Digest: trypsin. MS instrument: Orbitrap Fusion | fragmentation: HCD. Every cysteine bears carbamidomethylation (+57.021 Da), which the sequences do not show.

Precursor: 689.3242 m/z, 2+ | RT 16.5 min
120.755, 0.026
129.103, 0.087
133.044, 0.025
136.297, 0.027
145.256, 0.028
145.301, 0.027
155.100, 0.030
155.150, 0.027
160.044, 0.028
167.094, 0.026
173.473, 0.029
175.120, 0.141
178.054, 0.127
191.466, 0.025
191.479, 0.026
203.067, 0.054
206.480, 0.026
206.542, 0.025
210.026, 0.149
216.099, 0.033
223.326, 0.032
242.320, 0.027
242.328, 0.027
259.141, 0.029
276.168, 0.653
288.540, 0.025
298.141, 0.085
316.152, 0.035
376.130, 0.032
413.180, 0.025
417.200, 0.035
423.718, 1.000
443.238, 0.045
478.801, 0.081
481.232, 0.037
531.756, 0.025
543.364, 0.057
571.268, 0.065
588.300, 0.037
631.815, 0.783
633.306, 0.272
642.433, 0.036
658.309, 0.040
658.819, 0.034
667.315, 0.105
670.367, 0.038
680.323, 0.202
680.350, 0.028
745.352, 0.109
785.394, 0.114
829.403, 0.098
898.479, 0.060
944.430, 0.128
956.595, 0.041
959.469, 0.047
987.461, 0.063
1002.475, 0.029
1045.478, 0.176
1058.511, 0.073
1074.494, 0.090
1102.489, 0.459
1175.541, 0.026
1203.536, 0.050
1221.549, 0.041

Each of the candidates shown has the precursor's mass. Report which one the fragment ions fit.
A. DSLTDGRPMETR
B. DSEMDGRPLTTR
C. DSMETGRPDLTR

A, which is DSLTDGRPMETR. Matched ions (b and y): 14 for A, 7 for B and 7 for C.

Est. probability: 99%
Annotation: y1 = 175.120, y2 = 276.168, y5 = 633.306, y7++ = 423.718, y8++ = 481.232, y9++ = 531.756, y10++ = 588.300, y11++ = 631.815, b2 = 203.067, b3 = 316.152, b4 = 417.200, b7 = 745.352, b10 = 1102.489, b11 = 1203.536, y2-NH3 = 259.141, y7-NH3 = 829.403, y8-NH3 = 944.430, y9-NH3 = 1045.478, b3-H2O = 298.141, a10 = 1074.494, a11 = 1175.541, prec-H2O++ = 680.323